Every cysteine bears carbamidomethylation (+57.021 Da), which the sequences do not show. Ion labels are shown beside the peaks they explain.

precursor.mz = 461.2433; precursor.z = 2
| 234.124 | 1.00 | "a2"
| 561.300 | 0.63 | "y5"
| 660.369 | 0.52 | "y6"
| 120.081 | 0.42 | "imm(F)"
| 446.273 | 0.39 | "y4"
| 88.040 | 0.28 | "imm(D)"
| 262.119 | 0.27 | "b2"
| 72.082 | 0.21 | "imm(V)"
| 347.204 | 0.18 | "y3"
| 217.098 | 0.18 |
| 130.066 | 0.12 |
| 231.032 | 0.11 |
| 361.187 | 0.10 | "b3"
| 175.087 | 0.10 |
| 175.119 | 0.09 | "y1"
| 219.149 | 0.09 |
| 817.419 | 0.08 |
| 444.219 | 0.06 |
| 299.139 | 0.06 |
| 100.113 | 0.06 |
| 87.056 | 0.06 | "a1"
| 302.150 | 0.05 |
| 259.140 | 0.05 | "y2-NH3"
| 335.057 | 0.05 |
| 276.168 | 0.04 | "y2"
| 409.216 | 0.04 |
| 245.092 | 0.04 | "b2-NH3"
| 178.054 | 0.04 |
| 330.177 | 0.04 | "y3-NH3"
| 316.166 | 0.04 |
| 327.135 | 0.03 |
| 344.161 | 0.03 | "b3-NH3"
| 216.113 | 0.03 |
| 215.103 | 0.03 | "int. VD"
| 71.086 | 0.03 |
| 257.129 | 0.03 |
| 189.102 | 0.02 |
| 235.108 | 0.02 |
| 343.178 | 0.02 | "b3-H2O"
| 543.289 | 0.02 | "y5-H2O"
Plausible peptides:
#1 NFVDVATR (confidence 99%)
Formula: C40H64N12O13; Error: +0.5 ppm; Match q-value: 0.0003; Precursor neutral mass: 920.472 Da; Order not fixed by the main ion series: N1-F2

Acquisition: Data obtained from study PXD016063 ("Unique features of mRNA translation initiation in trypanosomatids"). The study's record names Leishmania tarentolae and Trypanosoma cruzi strain CL Brener. Proteins were proteolysed with trypsin. The instrument was Q Exactive.